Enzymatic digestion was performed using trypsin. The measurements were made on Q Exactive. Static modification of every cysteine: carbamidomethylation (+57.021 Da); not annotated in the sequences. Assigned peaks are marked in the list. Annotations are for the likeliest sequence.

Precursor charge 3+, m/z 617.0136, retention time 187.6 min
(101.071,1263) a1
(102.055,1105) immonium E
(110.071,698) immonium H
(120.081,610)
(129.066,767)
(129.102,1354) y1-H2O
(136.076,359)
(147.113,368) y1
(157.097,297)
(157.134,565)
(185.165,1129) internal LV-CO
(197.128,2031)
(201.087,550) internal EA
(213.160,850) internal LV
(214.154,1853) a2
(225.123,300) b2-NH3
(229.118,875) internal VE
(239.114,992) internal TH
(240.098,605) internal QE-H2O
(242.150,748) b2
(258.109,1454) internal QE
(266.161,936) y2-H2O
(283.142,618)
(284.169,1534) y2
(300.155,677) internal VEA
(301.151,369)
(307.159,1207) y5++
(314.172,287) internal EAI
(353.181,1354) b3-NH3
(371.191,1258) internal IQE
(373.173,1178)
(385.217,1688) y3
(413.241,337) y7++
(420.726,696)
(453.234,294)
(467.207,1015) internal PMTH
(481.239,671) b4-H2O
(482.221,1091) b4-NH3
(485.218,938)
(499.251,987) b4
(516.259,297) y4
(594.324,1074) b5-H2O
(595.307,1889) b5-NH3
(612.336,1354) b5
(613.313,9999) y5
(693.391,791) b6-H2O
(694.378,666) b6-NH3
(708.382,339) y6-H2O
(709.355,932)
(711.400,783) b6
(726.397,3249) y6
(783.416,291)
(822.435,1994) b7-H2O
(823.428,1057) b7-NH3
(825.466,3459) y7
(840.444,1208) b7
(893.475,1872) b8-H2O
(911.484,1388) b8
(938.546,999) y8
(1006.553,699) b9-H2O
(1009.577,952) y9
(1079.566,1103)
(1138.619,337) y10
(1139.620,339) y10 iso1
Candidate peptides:
1. QIQELVEAIVLPMTHK | 99%
PTMs: none
Calculated mass: 1848.0179 Da
Matched intensity: 85%
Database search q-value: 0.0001
Observed mass: 1848.019 Da